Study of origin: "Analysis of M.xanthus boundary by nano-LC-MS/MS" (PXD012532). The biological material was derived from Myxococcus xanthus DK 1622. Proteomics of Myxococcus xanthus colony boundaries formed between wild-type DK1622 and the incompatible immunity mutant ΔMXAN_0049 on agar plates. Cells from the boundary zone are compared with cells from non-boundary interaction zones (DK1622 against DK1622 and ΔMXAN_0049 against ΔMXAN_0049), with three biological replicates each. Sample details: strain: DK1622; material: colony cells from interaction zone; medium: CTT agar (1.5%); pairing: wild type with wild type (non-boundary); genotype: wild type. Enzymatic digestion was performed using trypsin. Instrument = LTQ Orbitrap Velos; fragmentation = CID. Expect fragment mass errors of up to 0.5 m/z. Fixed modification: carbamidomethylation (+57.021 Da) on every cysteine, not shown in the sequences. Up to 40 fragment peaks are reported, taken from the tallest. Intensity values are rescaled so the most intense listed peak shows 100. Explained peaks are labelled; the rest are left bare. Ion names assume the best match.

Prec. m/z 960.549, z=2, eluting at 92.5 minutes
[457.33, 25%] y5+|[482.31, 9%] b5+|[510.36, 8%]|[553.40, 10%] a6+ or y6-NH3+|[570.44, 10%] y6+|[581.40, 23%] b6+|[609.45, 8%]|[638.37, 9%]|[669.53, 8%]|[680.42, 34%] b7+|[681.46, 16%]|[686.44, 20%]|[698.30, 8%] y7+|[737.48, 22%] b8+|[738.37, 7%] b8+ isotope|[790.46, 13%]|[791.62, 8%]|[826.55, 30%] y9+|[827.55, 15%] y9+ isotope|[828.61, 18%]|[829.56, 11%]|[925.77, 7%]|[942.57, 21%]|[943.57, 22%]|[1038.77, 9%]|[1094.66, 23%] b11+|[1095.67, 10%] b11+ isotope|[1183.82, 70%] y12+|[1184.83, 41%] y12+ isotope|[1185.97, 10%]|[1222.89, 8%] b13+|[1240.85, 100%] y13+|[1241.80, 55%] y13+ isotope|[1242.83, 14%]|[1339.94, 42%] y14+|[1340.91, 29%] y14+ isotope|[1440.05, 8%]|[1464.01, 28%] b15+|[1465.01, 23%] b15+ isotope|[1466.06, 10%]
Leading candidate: APLAEVVGPLFGAQIPAAAK
Posterior probability: 90%
Molecular formula: C90H146N22O24
Calculated monoisotopic mass: 1919.0880 Da
Matched intensity: 74%
Cleavages seen: 8 of 19
Measured neutral mass: 1919.083 Da
Specificity: one end was not made by the enzyme
Order not shown by the fragments: A1-E5, P9-F11, G12-A13, P16-K20